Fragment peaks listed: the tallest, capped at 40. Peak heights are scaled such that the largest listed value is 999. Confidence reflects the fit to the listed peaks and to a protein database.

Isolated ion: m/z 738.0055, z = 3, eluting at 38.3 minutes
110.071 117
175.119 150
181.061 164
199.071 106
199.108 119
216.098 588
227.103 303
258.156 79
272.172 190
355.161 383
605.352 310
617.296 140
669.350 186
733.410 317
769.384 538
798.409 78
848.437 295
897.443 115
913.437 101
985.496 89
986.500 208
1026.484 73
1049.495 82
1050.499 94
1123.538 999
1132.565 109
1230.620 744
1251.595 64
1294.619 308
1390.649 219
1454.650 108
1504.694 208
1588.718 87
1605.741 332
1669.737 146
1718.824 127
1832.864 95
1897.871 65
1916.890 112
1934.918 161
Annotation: {"175.119": "y1", "669.350": "y5", "1049.495": "y8", "216.098": "b2", "258.156": "y2-CH4SO", "605.352": "y5-CH4SO", "733.410": "y6-CH4SO", "848.437": "y7-CH4SO", "985.496": "y8-CH4SO", "1132.565": "y9-CH4SO", "199.071": "b2-NH3", "110.071": "immonium H", "1050.499": "y8 isotope"}
Matches:
#1 SQTNLTNC(cam)PFHDQPHLM(ox)R (low)

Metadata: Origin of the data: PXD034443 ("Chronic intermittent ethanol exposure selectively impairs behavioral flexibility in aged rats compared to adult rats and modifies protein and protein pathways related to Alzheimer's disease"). Organism(s): Rattus norvegicus. Recorded for this sample: material: hippocampus; time: young adult (8 weeks old at start); tmt mix: ethanol gavage and water gavage rats; fraction: 8. Proteins were digested with trypsin. Instrument | Q Exactive HF.